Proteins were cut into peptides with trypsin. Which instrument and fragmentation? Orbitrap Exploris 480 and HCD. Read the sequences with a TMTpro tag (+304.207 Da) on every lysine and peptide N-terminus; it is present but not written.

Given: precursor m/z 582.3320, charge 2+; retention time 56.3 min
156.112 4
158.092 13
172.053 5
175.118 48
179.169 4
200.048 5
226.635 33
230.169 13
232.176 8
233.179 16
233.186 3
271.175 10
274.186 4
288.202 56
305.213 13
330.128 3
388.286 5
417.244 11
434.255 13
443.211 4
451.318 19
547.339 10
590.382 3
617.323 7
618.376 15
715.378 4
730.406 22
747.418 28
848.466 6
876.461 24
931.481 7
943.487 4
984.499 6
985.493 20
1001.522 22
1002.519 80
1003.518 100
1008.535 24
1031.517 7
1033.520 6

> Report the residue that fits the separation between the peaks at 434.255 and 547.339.
The distance between the peaks is 113.084, which fits the residue mass of leucine or isoleucine (L/I), 113.084.

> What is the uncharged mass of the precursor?
Multiplying (m/z − 1.00728) by 2 gives a neutral mass of 1162.649 Da.

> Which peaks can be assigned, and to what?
[(175.12, "y1"), (288.20, "y2"), (417.24, "y3"), (617.32, "y5"), (730.41, "y6"), (434.26, "b1"), (547.34, "b2"), (618.38, "b3"), (747.42, "b4"), (876.46, "b5"), (158.09, "y1-17"), (271.18, "y2-17"), (590.38, "a3"), (848.47, "a5"), (330.13, "int. AEE"), (443.21, "int. LAEE"), (305.21, "tag ion")]

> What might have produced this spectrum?
ELAEELR
Confidence in the match: 0.99
Alternative assignments: none

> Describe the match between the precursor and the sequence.
Compared with the calculated m/z (582.3332), the error amounts to -2.1 ppm.

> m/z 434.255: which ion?
The ion at m/z 434.255 is b1, corresponding to the first residue (E), charge 1+.

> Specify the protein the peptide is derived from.
Kelch-like protein 41 (Klhl41, A2AUC9), residues 6 to 12 (not unique: other genes encoding it, 1).